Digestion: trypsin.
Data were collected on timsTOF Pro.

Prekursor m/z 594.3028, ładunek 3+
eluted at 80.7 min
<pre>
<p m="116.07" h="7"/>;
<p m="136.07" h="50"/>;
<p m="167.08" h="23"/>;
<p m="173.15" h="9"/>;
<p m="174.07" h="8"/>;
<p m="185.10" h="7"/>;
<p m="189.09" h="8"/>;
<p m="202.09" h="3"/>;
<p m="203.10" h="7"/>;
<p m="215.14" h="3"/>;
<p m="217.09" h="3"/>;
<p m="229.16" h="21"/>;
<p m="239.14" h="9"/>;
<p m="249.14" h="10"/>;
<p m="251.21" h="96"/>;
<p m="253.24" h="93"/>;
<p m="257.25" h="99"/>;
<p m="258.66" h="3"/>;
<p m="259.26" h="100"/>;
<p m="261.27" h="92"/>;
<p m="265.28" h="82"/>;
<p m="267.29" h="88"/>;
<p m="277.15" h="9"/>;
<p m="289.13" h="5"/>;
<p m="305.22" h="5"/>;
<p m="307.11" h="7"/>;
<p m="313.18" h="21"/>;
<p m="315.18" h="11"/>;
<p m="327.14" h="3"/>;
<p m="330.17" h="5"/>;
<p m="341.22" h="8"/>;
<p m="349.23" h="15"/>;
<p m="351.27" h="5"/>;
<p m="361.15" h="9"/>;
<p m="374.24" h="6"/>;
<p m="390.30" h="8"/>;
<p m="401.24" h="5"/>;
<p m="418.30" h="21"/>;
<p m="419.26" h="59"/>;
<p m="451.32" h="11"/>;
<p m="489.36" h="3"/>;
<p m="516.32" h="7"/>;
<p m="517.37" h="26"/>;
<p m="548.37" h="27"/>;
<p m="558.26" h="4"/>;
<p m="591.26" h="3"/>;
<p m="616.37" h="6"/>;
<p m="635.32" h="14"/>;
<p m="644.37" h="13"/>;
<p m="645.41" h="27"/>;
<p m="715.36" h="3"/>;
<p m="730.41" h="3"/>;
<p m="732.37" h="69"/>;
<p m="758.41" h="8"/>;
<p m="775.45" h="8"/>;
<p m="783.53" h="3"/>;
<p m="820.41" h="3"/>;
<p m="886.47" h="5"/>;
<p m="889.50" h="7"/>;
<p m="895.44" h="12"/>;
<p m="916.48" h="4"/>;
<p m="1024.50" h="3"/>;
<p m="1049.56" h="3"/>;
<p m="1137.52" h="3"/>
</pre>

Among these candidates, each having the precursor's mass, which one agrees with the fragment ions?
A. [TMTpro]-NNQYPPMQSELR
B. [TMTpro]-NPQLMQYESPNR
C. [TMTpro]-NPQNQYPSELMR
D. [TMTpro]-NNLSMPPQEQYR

C; [TMTpro]-NPQNQYPSELMR.

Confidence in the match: almost certain
Identified fragments:
732.37	y6
419.26	b1
136.07	Y immonium
635.32	y5
644.37	b3
895.44	y7
758.41	b4
516.32	b2
616.37	a3
886.47	b5
289.13	y2-NH3
1137.52	y9